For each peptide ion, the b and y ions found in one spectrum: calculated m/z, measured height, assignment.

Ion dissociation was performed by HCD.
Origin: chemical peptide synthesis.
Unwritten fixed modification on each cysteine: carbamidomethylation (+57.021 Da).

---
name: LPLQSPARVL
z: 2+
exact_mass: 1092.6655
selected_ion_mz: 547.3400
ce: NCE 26
mz_values: [132.102,211.144,231.170,278.184,324.228,385.730,387.271,432.259,442.272,452.287,481.793,490.798,539.319,555.361,642.393,770.452,883.536,980.589]
intensity_values: [0.05,0.21,0.01,0.01,0.08,0.02,0.01,0.04,0.05,0.14,0.07,1.00,0.11,0.27,0.43,0.32,0.28,0.07]
annotation: ["y1","b2","y2","y5²⁺","b3","y7²⁺","y3","b8²⁺","y8²⁺","b4","b9²⁺","y9²⁺","b5","y5","y6","y7","y8","y9"]

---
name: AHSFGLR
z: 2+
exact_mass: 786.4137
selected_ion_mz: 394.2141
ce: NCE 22
mz_values: [175.119,209.103,296.135,345.224,358.696,492.293,579.325]
intensity_values: [0.04,0.58,0.07,0.04,0.35,0.18,1.00]
annotation: ["y1","b2","b3","y3","y6²⁺","y4","y5"]

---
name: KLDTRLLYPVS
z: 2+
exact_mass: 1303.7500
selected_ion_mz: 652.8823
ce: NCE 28
mz_values: [106.050,205.118,242.186,302.171,357.213,420.769,465.234,502.300,550.827,600.361,614.362,727.446,840.530,847.504,948.551,1003.594,1063.578,1176.662]
intensity_values: [0.02,0.03,0.05,0.85,0.07,0.05,0.22,0.40,1.00,0.99,0.03,0.03,0.26,0.02,0.13,0.90,0.22,0.14]
annotation: ["y1","y2","b2","y3","b3","b7²⁺","y4","b8²⁺","b9²⁺","b10²⁺","b5","b6","b7","y7","y8","b8","y9","y10"]

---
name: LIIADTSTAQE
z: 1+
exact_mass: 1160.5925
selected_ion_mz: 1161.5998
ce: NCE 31
mz_values: [227.175,276.119,340.259,347.156,411.297,448.204,526.324,627.371]
intensity_values: [1.00,0.31,0.46,0.13,0.23,0.14,0.26,0.44]
annotation: ["b2","y2","b3","y3","b4","y4","b5","b6"]

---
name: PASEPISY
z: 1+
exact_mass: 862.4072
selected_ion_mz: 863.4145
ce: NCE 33
mz_values: [169.097,182.081,256.129,269.113,382.197,385.172,479.250,482.225,595.309,608.293,682.341]
intensity_values: [0.37,0.05,0.45,0.36,0.08,0.92,1.00,0.39,0.14,0.03,0.09]
annotation: ["b2","y1","b3","y2","y3","b4","y4","b5","b6","y5","b7"]

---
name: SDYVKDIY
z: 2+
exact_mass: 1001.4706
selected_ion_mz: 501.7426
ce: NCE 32
mz_values: [182.081,203.066,295.165,354.664,366.130,400.713,410.192,465.198,538.287,593.293,637.356,708.320,800.419,821.404,915.446]
intensity_values: [1.00,0.51,0.05,0.02,0.40,0.03,0.01,0.12,0.58,0.03,0.31,0.58,0.16,0.17,0.02]
annotation: ["y1","b2","y2","b6²⁺","b3","y6²⁺","y3","b4","y4","b5","y5","b6","y6","b7","y7"]

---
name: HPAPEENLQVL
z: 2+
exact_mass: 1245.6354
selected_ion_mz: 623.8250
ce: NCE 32
mz_values: [132.102,231.170,235.119,306.156,331.151,359.229,388.172,444.714,508.743,532.251,558.278,661.294,775.337,888.421,1016.480,1115.548]
intensity_values: [0.09,0.29,0.12,0.09,0.05,0.02,0.18,0.23,0.03,0.15,0.04,0.17,1.00,0.37,0.66,0.05]
annotation: ["y1","y2","b2","b3","b6²⁺","y3","b7²⁺","b8²⁺","b9²⁺","b5","b10²⁺","b6","b7","b8","b9","b10"]

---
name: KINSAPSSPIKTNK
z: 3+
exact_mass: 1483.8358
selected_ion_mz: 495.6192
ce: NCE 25
mz_values: [147.113,242.186,306.179,350.721,362.203,394.237,443.261,486.280,514.298,521.798,565.314,603.382,622.336,669.872,678.878,698.383,700.435,785.415,787.467,874.499,971.552,995.552]
intensity_values: [0.08,0.08,0.08,1.00,0.08,0.23,0.04,0.50,0.46,0.08,0.15,0.12,0.77,0.15,0.73,0.19,0.65,0.31,0.12,0.08,0.19,0.04]
annotation: ["y1","b2","b6²⁺","y6²⁺","y3","y7²⁺","b4","y9²⁺","b5","y10²⁺","y11²⁺","y5","y12²⁺","b13²⁺","y13²⁺","b7","y6","b8","y7","y8","y9","b10"]